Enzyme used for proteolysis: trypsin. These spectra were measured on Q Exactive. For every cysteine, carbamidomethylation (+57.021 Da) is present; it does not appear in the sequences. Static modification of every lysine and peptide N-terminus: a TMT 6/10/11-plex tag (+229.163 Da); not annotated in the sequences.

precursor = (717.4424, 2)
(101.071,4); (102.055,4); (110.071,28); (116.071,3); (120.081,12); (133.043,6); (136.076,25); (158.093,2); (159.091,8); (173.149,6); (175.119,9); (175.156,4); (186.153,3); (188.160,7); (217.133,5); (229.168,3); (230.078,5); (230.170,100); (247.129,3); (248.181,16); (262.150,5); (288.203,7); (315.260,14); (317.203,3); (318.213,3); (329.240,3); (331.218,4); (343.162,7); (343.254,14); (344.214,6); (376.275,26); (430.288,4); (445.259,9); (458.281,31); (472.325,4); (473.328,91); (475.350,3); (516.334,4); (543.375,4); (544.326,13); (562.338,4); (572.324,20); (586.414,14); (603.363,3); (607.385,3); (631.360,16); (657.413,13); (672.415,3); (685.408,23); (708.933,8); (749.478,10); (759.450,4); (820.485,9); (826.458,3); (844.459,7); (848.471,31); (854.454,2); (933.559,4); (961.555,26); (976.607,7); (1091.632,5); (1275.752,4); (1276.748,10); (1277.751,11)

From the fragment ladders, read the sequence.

Neutral mass 1432.870 Da (precursor m/z 717.4424, 2+).

y ions: C-terminus first, starting mass water plus a proton (19.018):
y1 376.275: +357.257 = K(+229.16)
y2 473.328: +97.053 = P
y3 586.414: +113.086 = L/I
y4 749.478: +163.064 = Y
y6 976.607: +227.129 = a gap that may be A + R, or L/I + N, or Q + V (this step gives no order)
y7 1091.632: +115.025 = D
The gap from the last y ion to the whole peptide (MH+) is 342.25, which corresponds to L/I with the terminal +229.16

b series, read from the N-terminus, beginning at a proton (1.007):
b1 343.254: +342.247 = L/I with the terminal +229.16
b2 458.281: +115.027 = D
b3 572.324: +114.043 = N
b4 685.408: +113.084 = L/I
b5 848.471: +163.063 = Y
b6 961.555: +113.084 = L/I
End of the b ladder to MH+ - H2O: 454.31 = a gap that may be K(+229.16) + P (this step gives no order)

The matched sequence, IDNLYLPK, has a theoretical mass of 1432.870 Da. Caveat: nothing in these steps tells L from I.

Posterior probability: 0.99
Ions assigned:
Imm-Y: 136.076
internal-DN: 230.078
whole tag: 230.170
a1: 315.260
internal-DNL: 343.162
b1: 343.254
y1: 376.275
a2: 430.288
b2: 458.281
y2: 473.328
a3: 544.326
b3: 572.324
y3: 586.414
a4: 657.413
b4: 685.408
parent-NH3++: 708.933
y4: 749.478
b5: 848.471
a6: 933.559
b6: 961.555
y6: 976.607
y7: 1091.632